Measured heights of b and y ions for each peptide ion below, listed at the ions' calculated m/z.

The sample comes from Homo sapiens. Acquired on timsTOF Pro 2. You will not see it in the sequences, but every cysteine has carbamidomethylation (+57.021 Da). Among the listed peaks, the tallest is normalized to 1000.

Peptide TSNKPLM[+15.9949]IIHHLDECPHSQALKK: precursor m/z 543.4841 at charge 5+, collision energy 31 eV
[
(337.713 59) y6(2+)
(388.292 320) y3
(454.769 549) y8(2+)
(459.329 444) y4
(528.278 353) b5
(534.785 588) y9(2+)
(587.388 588) y5
(641.362 562) b6
(656.819 562) y11(2+)
(674.420 647) y6
(713.361 941) y12(2+)
(781.891 706) y13(2+)
(788.397 170) b7
(811.478 1000) y7
(823.422 627) b14(2+)
(850.420 634) y14(2+)
(906.962 484) y15(2+)
(908.531 451) y8
(963.504 412) y16(2+)
(1645.837 59) b14
]

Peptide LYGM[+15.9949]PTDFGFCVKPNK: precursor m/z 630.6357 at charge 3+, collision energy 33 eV
[
(334.176 362) b3
(358.208 209) y3
(481.212 32) b4
(486.303 181) y4
(606.298 454) y10(2+)
(656.821 333) y11(2+)
(679.312 32) b6
(705.348 1000) y12(2+)
(745.403 302) y6
(794.339 270) b7
(807.376 386) y14(2+)
(888.908 376) y15(2+)
(892.471 525) y7
(949.492 358) y8
(1145.497 32) b10
]

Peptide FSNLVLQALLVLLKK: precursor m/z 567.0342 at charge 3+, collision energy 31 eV
[
(349.151 600) b3
(388.292 433) y3
(462.235 617) b4
(501.376 442) y4
(561.303 850) b5
(569.900 825) y10(2+)
(600.444 408) y5
(619.434 625) y11(2+)
(674.387 567) b6
(713.528 1000) y6
(776.995 833) b14(2+)
(826.612 542) y7
(873.483 83) b8
(897.650 983) y8
(1025.708 575) y9
(1138.792 275) y10
]

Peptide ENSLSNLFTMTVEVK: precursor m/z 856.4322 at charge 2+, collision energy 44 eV
[
(244.093 348) b2
(331.125 671) b3
(375.224 686) y3
(444.209 257) b4
(474.292 371) y4
(531.241 628) b5
(575.340 233) y5
(645.284 100) b6
(706.380 414) y6
(758.368 376) b7
(807.428 971) y7
(905.436 295) b8
(954.496 1000) y8
(1006.484 252) b9
(1067.581 510) y9
(1137.525 490) b10
(1181.623 233) y10
(1268.656 791) y11
(1381.740 433) y12
(1468.772 257) y13
]

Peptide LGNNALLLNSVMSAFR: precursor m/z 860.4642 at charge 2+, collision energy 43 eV
[
(285.156 545) b3
(393.224 455) y3
(399.199 587) b4
(470.236 385) b5
(480.257 524) y4
(583.320 1000) b6
(611.297 706) y5
(696.404 581) b7
(710.365 539) y6
(797.397 986) y7
(809.488 713) b8
(911.440 874) y8
(923.531 455) b9
(1024.524 762) y9
(1109.631 385) b11
(1137.609 545) y10
(1250.693 545) y11
(1321.730 266) y12
(1327.704 245) b13
(1549.816 63) y14
]

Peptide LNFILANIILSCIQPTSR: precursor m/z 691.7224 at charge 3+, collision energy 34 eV
[
(460.251 1000) y4
(588.310 674) y5
(672.408 494) b6
(899.535 528) b8
(948.457 438) y8
(1061.541 820) y9
]

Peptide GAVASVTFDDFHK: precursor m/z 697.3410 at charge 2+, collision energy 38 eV
[
(228.134 403) b3
(284.172 427) y2
(299.171 304) b4
(386.203 272) b5
(431.240 283) y3
(485.272 208) b6
(546.267 417) y4
(586.320 247) b7
(661.294 258) y5
(808.362 569) y6
(909.410 725) y7
(1008.479 746) y8
(1095.510 940) y9
(1166.548 1000) y10
(1265.616 208) y11
(1336.653 32) y12
]

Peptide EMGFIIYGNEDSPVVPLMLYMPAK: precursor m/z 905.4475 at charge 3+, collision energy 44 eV
[
(315.203 840) y3
(446.243 868) y4
(532.288 611) y9(2+)
(578.264 306) b5
(609.307 354) y5
(679.882 1000) y12(2+)
(691.348 396) b6
(722.391 458) y6
(853.431 681) y7
(854.412 639) b7
(966.515 278) y8
(1063.568 465) y9
(1162.636 493) y10
(1199.115 542) y21(2+)
(1261.705 375) y11
(1269.546 340) b11
(1356.578 500) b12
(1552.699 146) b14
]

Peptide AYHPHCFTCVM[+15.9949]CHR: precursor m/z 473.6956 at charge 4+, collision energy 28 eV
[
(472.209 788) y3
(507.716 833) b8(2+)
(619.244 1000) y4
(712.278 591) y10(2+)
(718.312 758) y5
(979.391 1000) y7
(1014.425 712) b8
(1286.490 182) y9
]

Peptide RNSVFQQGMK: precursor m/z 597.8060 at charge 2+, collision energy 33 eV
[
(335.175 625) y3
(457.252 436) b4
(463.233 397) y4
(591.292 536) y5
(604.320 1000) b5
(732.379 637) b6
(738.360 452) y6
(860.437 732) b7
(917.459 643) b8
(1038.504 346) y9
(1048.499 302) b9
]

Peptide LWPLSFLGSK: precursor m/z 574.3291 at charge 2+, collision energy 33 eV
[
(291.166 428) y3
(300.171 1000) b2
(551.319 584) y5
(638.351 739) y6
(751.435 298) y7
(848.488 957) y8
]

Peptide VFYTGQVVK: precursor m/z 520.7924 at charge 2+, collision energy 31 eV
[
(246.181 179) y2
(247.144 261) b2
(345.250 162) y3
(410.207 127) b3
(473.308 155) y4
(530.330 190) y5
(568.277 106) b5
(631.377 448) y6
(696.335 121) b6
(794.441 1000) y7
(795.404 91) b7
(941.509 265) y8
]